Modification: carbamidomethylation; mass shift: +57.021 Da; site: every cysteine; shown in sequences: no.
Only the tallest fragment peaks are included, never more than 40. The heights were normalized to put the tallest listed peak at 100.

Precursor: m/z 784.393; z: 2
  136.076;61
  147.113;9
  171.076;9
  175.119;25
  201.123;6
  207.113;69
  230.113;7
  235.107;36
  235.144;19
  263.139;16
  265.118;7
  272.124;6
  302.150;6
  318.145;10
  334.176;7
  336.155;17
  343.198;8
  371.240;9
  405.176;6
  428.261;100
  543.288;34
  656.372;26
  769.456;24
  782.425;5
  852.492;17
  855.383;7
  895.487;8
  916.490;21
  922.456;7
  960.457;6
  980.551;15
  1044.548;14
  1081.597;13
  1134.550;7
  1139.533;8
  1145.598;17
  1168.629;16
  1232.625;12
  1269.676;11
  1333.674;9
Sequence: AYTSTQM[Oxidation]LLDGPVR
Probability correct: 0.99
Modified residues: oxidation on M7 | Explained intensity: 81% | Bonds covered: 11 of 13 | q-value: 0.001 | Neutral mass: 1566.771 Da | Termini: one end was not made by the enzyme
Assigned peaks: 136.076 is immonium Y, 175.119 is y1, 207.113 is a2, 230.113 is TQ internal, 235.107 is b2, 265.118 is YT internal, 318.145 is b3-18, 336.155 is b3, 371.240 is y3, 405.176 is b4-18, 428.261 is y4, 543.288 is y5, 656.372 is y6, 769.456 is y7, 852.492 is y8-64, 916.490 is y8, 980.551 is y9-64, 1044.548 is y9, 1081.597 is y10-64, 1145.598 is y10, 1168.629 is y11-64, 1232.625 is y11, 1269.676 is y12-64, 1333.674 is y12

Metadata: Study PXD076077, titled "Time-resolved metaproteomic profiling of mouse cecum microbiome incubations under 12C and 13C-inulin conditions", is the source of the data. Proteolytic enzyme: trypsin. Fragmentation was carried out by HCD, with Orbitrap Fusion as the instrument.